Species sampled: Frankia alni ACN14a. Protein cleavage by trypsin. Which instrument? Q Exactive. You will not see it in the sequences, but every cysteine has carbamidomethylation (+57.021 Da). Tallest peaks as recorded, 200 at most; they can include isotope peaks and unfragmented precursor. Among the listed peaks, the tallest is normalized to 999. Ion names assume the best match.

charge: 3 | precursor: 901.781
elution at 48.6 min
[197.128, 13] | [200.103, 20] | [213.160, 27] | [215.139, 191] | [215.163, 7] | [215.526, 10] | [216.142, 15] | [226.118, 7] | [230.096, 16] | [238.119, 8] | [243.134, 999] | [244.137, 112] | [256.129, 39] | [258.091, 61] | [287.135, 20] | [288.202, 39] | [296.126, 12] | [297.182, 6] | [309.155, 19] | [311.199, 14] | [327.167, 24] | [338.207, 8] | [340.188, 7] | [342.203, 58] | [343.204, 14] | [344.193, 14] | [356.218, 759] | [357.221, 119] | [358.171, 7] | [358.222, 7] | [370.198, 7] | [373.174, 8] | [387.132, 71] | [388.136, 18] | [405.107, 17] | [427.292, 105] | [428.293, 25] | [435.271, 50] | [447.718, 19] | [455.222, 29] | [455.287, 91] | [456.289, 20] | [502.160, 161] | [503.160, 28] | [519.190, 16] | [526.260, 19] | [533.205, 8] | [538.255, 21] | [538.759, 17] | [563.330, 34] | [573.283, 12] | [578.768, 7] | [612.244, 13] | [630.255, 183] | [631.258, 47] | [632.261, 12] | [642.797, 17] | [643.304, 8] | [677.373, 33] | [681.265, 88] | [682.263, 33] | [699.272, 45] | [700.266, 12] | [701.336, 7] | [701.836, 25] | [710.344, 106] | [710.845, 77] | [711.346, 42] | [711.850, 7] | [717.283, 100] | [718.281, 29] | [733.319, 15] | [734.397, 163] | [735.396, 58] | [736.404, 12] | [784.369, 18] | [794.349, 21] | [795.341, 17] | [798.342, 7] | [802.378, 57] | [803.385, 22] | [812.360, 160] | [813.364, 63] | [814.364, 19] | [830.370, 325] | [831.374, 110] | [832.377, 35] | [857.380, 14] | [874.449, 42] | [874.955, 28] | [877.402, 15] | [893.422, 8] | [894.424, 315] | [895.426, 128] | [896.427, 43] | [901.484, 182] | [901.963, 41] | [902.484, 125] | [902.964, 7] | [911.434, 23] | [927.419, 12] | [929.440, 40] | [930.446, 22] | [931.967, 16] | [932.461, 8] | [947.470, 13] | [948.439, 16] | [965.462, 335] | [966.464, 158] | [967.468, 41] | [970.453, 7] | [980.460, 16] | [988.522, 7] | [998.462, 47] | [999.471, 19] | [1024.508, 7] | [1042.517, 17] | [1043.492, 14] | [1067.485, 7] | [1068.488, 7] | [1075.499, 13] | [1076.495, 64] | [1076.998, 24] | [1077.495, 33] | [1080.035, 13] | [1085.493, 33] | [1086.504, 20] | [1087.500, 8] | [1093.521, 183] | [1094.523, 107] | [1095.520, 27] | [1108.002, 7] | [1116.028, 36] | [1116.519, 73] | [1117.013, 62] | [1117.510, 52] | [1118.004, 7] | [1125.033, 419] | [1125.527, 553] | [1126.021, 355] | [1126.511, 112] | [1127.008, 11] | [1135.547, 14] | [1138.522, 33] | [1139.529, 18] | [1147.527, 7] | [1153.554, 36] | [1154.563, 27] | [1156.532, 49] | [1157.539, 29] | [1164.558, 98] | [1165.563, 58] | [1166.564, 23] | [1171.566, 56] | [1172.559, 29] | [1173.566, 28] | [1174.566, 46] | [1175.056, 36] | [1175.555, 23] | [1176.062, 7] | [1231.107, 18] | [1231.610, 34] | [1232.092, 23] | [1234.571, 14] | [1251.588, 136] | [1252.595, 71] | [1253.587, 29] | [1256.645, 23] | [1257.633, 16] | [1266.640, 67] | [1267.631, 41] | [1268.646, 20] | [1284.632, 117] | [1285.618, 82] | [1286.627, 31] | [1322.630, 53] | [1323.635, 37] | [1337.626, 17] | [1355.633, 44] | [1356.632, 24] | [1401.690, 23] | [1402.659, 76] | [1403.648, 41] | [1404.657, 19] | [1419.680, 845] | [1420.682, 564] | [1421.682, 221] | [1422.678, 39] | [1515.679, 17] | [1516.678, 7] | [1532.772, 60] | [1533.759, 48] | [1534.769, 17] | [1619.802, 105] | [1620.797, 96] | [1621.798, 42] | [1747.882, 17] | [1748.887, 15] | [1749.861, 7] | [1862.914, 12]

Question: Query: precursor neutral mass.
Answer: With 1.00728 as the proton mass, (m/z − 1.00728) × 3 = 2702.321 Da.

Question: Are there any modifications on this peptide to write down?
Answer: No, nothing to report.

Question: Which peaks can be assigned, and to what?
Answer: y2 288.202 | y3 435.271 | y4 563.330 | y5 677.373 | y6 734.397 | y7 894.424 | y7++ 447.718 | y8 965.462 | y9 1093.521 | y10 1164.558 | y11 1251.588 | y12 1322.630 | y13 1419.680 | y13++ 710.344 | y14 1532.772 | y15 1619.802 | y16 1747.882 | y16++ 874.449 | y17 1862.914 | y17++ 931.967 | y19++ 1076.495 | y20++ 1125.033 | y21++ 1174.566 | y22++ 1231.107 | b2 243.134 | b3 356.218 | b4 455.287 | b10 1171.566 | y7-NH3 877.402 | y8-NH3 948.439 | y10-NH3 1147.527 | y11-NH3 1234.571 | y13-NH3 1402.659 | y13-H2O++ 701.336 | y13-NH3++ 701.836 | y19-H2O++ 1067.485 | y20-H2O++ 1116.028 | y20-NH3++ 1116.519 | b3-H2O 338.207 | b10-H2O 1153.554 | b11-H2O 1266.640 | a2 215.139 | a4 427.292 | internal VP 197.128 | internal AQ 200.103 | internal LV 213.160 | internal PC-CO 230.096 | internal PAS-H2O 238.119 | internal PAS 256.129 | internal PC 258.091 | internal SAQ 287.135 | internal PASA 327.167 | internal ELV 342.203 | internal ASAQ 358.171 | internal EDK 373.174 | internal PCE 387.132 | internal CED 405.107 | internal PASAQ 455.222 | internal PCED 502.160 | internal PASAQA 526.260 | internal CEDK 533.205 | internal PCEDK 630.255 | internal PCEDKS 717.283 | a2 isotope 216.142 | b2 isotope 244.137 | internal ELV isotope 343.204 | b3 isotope 357.221 | b3 2nd isotope 358.222 | internal PCE isotope 388.136 | a4 isotope 428.293 | b4 isotope 456.289 | internal PCED isotope 503.160 | internal PCEDK isotope 631.258 | internal PCEDK 2nd isotope 632.261 | y13++ isotope 710.845 | y13++ 2nd isotope 711.346 | y13++ 3rd isotope 711.850 | internal PCEDKS isotope 718.281 | y6 isotope 735.396 | y6 2nd isotope 736.404 | y16++ isotope 874.955 | y7 isotope 895.426 | y7 2nd isotope 896.427 | y17++ isotope 932.461 | y8 isotope 966.464 | y8 2nd isotope 967.468 | y19++ isotope 1076.998 | y19++ 2nd isotope 1077.495 | y9 isotope 1094.523 | y9 2nd isotope 1095.520 | y20-NH3++ isotope 1117.013 | y20-NH3++ 2nd isotope 1117.510 | y20-NH3++ 3rd isotope 1118.004 | y20++ isotope 1125.527 | y20++ 2nd isotope 1126.021 | b10-H2O isotope 1154.563 | y10 isotope 1165.563 | y10 2nd isotope 1166.564 | y22++ isotope 1231.610 | y11 isotope 1252.595 | y12 isotope 1323.635 | y13 isotope 1420.682 | y13 2nd isotope 1421.682 | y13 3rd isotope 1422.678 | y15 isotope 1620.797 | y15 2nd isotope 1621.798 | y16 isotope 1748.887

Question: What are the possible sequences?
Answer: IELVPCEDKSIPASAQACGNQFLR
Confidence: near certain